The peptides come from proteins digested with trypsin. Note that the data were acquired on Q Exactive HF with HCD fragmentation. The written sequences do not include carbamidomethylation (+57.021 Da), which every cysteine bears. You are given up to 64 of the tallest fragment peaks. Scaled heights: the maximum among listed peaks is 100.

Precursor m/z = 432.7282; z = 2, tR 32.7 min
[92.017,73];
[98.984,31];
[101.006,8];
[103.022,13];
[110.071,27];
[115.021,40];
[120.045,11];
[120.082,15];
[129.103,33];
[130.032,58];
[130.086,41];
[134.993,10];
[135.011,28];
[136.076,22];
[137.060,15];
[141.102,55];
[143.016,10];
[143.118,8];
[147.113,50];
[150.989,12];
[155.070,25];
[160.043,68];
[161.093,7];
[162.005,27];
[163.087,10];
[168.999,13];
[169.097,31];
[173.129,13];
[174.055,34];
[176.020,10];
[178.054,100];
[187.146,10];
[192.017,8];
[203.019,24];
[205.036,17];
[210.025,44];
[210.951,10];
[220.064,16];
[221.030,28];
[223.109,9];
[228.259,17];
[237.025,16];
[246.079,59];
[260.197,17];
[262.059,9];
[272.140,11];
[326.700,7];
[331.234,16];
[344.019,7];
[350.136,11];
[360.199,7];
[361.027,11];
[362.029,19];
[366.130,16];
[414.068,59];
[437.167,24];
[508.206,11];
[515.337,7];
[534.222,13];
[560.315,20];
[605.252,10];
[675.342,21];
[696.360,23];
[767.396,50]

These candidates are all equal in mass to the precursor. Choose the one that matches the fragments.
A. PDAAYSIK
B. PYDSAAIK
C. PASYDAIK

Pick C, PASYDAIK.

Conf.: 98%
Identified fragments: 129.103 = y(1)-H2O; 130.086 = y(1)-NH3; 136.076 = immonium Y; 141.102 = a(2); 147.113 = y(1); 169.097 = b(2); 260.197 = y(2); 331.234 = y(3); 350.136 = internal YDA; 366.130 = internal SYD; 437.167 = internal ASYD; 534.222 = b(5); 605.252 = b(6); 696.360 = y(6); 767.396 = y(7)